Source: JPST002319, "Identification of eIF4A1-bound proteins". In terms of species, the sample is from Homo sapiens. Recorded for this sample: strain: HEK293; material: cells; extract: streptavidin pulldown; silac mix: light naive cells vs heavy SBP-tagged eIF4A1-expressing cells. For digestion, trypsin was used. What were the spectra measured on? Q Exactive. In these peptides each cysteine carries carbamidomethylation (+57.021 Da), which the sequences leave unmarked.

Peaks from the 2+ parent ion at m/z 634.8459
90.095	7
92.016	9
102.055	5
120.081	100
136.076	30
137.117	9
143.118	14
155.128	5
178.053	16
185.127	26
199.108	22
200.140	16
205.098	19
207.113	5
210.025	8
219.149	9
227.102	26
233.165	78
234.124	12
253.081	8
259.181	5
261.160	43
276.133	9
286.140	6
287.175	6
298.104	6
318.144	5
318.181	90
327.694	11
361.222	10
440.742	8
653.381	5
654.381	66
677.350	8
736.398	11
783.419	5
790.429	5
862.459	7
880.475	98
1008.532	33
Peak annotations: 185.127 -> y1 | 654.381 -> y6 | 327.694 -> y6++ | 783.419 -> y7 | 880.475 -> y8 | 440.742 -> y8++ | 1008.532 -> y10 | 261.160 -> b2 | 318.181 -> b3 | 862.459 -> y8-H2O | 233.165 -> a2 | 199.108 -> int. PE-CO | 205.098 -> int. FG | 227.102 -> int. PE | 276.133 -> int. FGA | 286.140 -> int. PST | 102.055 -> imm(E) | 120.081 -> imm(F)
Rank 1: LFGAPEPSTIAR(+10.01)
ID confidence: very high, 99%
Other candidates: none
Mods: a heavy SILAC label on R12
Elemental formula: C51[13C]6H91N11[15N]4O17
Explained intensity: 76%
Bond coverage: 6 of 11
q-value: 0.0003
Source protein: La-related protein 1 (LARP1, Q6PKG0)
Protein's organism: Homo sapiens
Observed mass: 1267.677 Da